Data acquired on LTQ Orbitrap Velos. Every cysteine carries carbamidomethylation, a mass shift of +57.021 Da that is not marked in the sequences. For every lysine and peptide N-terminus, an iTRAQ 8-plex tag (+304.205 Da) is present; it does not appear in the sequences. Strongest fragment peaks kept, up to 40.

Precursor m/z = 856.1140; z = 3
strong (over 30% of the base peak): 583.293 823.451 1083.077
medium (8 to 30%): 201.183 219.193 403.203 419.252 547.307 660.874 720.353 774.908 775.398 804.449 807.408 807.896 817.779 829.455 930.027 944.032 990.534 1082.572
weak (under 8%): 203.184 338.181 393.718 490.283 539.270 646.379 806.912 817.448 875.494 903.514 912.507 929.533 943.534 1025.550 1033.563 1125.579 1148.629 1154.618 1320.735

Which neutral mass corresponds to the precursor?
Subtract 1.00728 from the m/z and multiply the result by 3: 2565.320 Da.

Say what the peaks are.
precursor-H3PO4(3+)	823.45
y(6)-H3PO4	583.29
b(16)(2+) isotope	1083.08
b(16)(2+)	1082.57
b(1)	419.25
y(4)	403.20
y(10)-H3PO4(2+)	660.87
b(6)	804.45
b(14)(2+) isotope	944.03
y(7)-H3PO4	720.35
b(8)	990.53
b(3)	547.31
b(4)	646.38
b(7)	903.51
b(2)	490.28
y(10)-H3PO4	1320.74
y(19)-H3PO4(2+)	1025.55
b(14)(2+)	943.53
b(16)-H3PO4(2+)	1033.56
b(10)	1148.63

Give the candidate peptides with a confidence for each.
#1 NAGVSAVSASPAKHPT(ph)GGNR, 99%